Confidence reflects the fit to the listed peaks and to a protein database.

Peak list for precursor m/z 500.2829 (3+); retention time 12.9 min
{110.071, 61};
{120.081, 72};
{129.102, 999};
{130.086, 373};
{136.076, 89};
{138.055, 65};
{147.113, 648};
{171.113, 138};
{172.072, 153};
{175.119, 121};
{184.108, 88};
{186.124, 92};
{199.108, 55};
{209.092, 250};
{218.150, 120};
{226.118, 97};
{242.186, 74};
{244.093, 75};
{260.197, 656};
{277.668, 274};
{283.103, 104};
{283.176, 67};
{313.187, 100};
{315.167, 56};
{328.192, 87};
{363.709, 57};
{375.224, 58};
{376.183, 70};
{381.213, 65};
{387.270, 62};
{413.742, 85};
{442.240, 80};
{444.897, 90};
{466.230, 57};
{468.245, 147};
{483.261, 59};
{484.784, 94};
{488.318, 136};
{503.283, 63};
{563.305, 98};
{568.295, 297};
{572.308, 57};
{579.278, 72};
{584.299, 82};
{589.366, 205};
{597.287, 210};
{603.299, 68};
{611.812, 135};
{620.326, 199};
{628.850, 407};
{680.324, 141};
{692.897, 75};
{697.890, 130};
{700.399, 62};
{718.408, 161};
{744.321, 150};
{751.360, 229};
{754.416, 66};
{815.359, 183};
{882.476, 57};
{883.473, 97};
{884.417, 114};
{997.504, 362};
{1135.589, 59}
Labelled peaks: 147.11 y1, 260.20 y2, 375.22 y3, 503.28 y4, 572.31 y9^2, 628.85 y10^2, 692.90 y11^2, 883.47 b7, 442.24 b7^2, 620.33 b10^2, 129.10 y1-H2O, 130.09 y1-NH3, 242.19 y2-H2O, 563.31 y9-H2O^2, 226.12 b2-NH3, 611.81 b10-NH3^2
Candidate: NKIREQNLQDIK [99%]
Error: +0.4 ppm | Intensity explained: 42% | Bond coverage: 8 of 11 | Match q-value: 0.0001 | Protein's organism: Homo sapiens | Residues whose order the peaks leave open: R4-N7

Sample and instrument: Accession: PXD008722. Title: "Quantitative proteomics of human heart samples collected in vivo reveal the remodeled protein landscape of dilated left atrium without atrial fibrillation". This sample is of Homo sapiens origin. Experimental condition: material: right atrium biopsy; clinical group: mitral valve regurgitation; fraction: 10. Proteins were cut into peptides with trypsin. Tandem mass spectra were obtained on Q Exactive by means of HCD fragmentation.